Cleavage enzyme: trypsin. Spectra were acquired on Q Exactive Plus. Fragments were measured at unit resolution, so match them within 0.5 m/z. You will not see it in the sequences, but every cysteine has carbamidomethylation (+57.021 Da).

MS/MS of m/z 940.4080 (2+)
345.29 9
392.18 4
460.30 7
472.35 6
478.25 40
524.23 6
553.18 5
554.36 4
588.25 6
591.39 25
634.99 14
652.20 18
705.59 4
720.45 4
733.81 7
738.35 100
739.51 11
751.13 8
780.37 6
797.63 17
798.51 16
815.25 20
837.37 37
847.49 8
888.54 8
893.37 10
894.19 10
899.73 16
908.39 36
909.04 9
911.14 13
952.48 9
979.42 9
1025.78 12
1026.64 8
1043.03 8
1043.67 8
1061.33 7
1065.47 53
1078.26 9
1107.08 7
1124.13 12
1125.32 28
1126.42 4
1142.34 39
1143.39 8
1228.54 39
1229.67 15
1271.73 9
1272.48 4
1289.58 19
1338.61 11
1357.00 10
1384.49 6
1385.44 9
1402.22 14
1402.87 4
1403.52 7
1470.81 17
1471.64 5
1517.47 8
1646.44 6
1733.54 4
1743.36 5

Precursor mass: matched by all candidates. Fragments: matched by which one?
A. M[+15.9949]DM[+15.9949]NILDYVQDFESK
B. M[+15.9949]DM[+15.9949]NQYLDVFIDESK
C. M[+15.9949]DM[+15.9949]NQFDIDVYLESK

B; M[+15.9949]DM[+15.9949]NQYLDVFIDESK. Matched b and y ions by option: 6 for A, 19 for B and 10 for C.

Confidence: very strong, 99%
Interpreted peaks: 478.25 -> y(4); 591.39 -> y(5); 738.35 -> y(6); 837.37 -> y(7); 952.48 -> y(8); 1065.47 -> y(9); 1228.54 -> y(10); 1470.81 -> y(12); 524.23 -> b(4); 652.20 -> b(5); 815.25 -> b(6); 1142.34 -> b(9); 1289.58 -> b(10); 1517.47 -> b(12); 1646.44 -> b(13); 1733.54 -> b(14); 345.29 -> y(3)-18; 460.30 -> y(4)-18; 720.45 -> y(6)-18; 1338.61 -> y(11)-18; 392.18 -> b(3)-18; 634.99 -> b(5)-17; 1125.32 -> b(9)-17; 1272.48 -> b(10)-17; 1384.49 -> b(11)-18; 1385.44 -> b(11)-17; 739.51 -> y(6) iso1; 1126.42 -> b(9)-17 iso1; 1143.39 -> b(9) iso1; 1229.67 -> y(10) iso1; 1471.64 -> y(12) iso1